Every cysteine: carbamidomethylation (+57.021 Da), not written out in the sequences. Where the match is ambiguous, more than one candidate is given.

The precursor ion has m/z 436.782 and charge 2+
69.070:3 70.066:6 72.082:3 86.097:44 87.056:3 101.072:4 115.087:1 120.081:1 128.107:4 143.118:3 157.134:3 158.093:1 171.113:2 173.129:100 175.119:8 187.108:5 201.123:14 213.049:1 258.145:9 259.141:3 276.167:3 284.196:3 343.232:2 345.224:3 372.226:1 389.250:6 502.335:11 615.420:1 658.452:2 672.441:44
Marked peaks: {"y1 +R": 175.119, "y2 +T": 276.167, "y3 +L": 389.250, "y4 +L": 502.335, "y5 +L": 615.420, "y6 +G": 672.441, "b2 +SI": 201.123, "b3 +G": 258.145, "y1-NH3": 158.093, "y2-NH3": 259.141, "y3-NH3": 372.226, "a2": 173.129, "int. IG-CO": 143.118, "int. IG": 171.113, "int. IGL": 284.196, "Imm-L/I": 86.097}
Top candidate: SIGLLLTR - 0.99
Modifications: none; Explained intensity: 86%; Bond coverage: 6 of 7; Residues the ladder does not order: S1-I2

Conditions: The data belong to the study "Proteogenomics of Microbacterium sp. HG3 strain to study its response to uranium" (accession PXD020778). The sample was sourced from Microbacterium sp. Recorded for this sample: strain: HG3. The digestion used trypsin. MS/MS acquired on Q Exactive HF.